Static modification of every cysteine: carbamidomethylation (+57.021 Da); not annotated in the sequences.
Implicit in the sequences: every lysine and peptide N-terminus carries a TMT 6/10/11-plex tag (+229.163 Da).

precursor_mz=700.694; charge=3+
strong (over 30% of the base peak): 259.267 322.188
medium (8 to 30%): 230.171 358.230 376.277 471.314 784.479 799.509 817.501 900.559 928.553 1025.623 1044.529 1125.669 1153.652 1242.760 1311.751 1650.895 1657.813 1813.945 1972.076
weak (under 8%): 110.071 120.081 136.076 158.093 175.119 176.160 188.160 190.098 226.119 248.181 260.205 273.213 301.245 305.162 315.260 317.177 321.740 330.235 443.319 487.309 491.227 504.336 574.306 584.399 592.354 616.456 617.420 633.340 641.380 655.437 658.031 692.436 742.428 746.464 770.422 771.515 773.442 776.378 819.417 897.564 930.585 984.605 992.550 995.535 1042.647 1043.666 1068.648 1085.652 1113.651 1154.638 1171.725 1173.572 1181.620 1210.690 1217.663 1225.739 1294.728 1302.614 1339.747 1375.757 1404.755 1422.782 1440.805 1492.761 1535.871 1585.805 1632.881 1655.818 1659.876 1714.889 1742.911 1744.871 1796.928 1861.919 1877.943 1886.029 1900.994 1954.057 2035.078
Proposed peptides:
- M(+15.99)KEEPQWM(+15.99)LDFR (very likely, 90%)
Modifications: oxidation on M1 and oxidation on M8
Chemical formula: C88[13C]8H148N20[15N]2O26S2
Calculated monoisotopic mass: 2099.0586 Da
Share of listed intensity explained: 26%
Backbone bonds with an ion: 4 of 11
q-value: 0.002
Taxon: Bacillus subtilis
Neutral mass: 2099.060 Da
Residues the ladder does not order: M1-E4, P5-Q6, W7-D10
Marked peaks: y(1) = 175.119, y(2) = 322.188, b(4) = 992.550, b(6) = 1217.663, y(1)-NH3 = 158.093, y(2)-NH3 = 305.162, y(5)-CH4SO = 633.340, y(6)-CH4SO = 819.417, y(8)-CH4SO = 1044.529, y(9)-CH4SO = 1173.572, y(10)-CH4SO = 1302.614, y(11)-CH4SO = 1659.876, b(3)-CH4SO = 799.509, b(4)-CH4SO = 928.553, b(7)-CH4SO = 1339.747, b(10)-CH4SO = 1714.889, imm F = 120.081, intact tag = 230.171

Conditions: Species of origin: Bacillus subtilis PY79. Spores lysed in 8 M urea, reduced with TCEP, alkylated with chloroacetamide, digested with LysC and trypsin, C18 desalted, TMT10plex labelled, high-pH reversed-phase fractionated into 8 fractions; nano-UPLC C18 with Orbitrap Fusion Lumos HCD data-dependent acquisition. The sample: strain: PY79; material: mature spores; extract: high pH reversed-phase peptide fraction; fraction: 5. The enzyme used for digestion was trypsin.